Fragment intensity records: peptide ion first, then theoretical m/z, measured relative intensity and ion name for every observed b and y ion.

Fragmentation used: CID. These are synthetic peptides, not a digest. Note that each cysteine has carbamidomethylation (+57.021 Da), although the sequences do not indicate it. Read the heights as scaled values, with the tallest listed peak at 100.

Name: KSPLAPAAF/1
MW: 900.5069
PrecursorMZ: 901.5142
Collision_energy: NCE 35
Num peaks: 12
308.160 3 y3
313.187 1 b3
405.213 62 y4
426.271 3 b4
476.250 24 y5
497.308 72 b5
589.334 1 y6
594.361 3 b6
665.398 17 b7
686.387 100 y7
736.435 84 b8
773.419 29 y8

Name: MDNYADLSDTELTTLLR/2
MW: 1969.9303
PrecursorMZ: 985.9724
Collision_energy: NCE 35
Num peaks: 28
288.203 2 y2
401.287 2 y3
502.335 17 y4
524.181 9 b4
595.218 7 b5
603.382 25 y5
710.245 12 b6
716.466 23 y6
724.386 5 y13^2
805.917 5 y14^2
823.329 28 b7
845.509 16 y7
910.361 26 b8
920.452 5 y16^2
946.557 26 y8
1025.388 3 b9
1061.584 62 y9
1148.616 100 y10
1255.478 11 b11
1261.700 49 y11
1368.562 7 b12
1376.727 64 y12
1447.764 38 y13
1469.610 9 b13
1570.658 3 b14
1610.827 5 y14
1683.742 1 b15
1796.826 7 b16

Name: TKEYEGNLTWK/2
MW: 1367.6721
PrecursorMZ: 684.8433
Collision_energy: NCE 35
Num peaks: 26
230.150 19 b2
326.153 1 b5^2
331.187 1 y5^2
333.192 9 y2
359.193 21 b3
424.219 1 y7^2
434.240 9 y3
468.227 1 b8^2
518.751 1 b9^2
522.256 10 b4
547.324 5 y4
570.272 1 y9^2
611.791 1 b10^2
634.320 18 y10^2
651.298 17 b5
661.367 4 y5
708.320 2 b6
718.388 42 y6
822.363 2 b7
847.431 31 y7
935.447 7 b8
1010.494 67 y8
1036.495 9 b9
1139.537 100 y9
1222.574 8 b10
1267.632 1 y10

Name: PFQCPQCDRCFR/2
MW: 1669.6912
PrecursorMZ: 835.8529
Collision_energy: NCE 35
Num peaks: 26
245.128 3 b2
322.187 5 y2
373.187 21 b3
457.192 2 y6^2
482.218 51 y3
521.221 2 y7^2
533.218 21 b4
569.748 22 y8^2
595.247 3 b9^2
630.270 3 b5
638.319 100 y4
649.763 25 y9^2
675.263 6 b10^2
713.792 9 y10^2
748.797 5 b11^2
753.346 7 y5
758.329 9 b6
787.326 18 y11^2
913.377 2 y6
918.360 3 b7
1033.387 98 b8
1138.488 6 y8
1189.488 8 b9
1298.519 1 y9
1349.518 4 b10
1496.587 13 b11

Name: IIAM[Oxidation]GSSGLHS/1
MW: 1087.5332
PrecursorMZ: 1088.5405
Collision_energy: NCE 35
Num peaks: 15
356.193 1 y3
413.214 4 y4
445.248 1 b4
500.246 6 y5
502.269 2 b5
587.278 4 y6
589.301 1 b6
644.300 16 y7
676.333 1 b7
733.355 8 b8
791.335 11 y8
846.439 21 b9
862.372 29 y9
975.456 1 y10
983.498 100 b10

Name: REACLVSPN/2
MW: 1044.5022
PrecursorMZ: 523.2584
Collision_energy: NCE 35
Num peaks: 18
230.114 46 y2
259.113 1 b4^2
286.151 1 b2
317.146 72 y3
357.188 1 b3
365.189 1 b6^2
408.705 2 b7^2
416.214 4 y4
457.232 3 b8^2
517.219 1 b4
529.298 1 y5
630.303 8 b5
689.329 1 y6
729.371 100 b6
760.366 1 y7
816.403 81 b7
889.408 1 y8
913.456 1 b8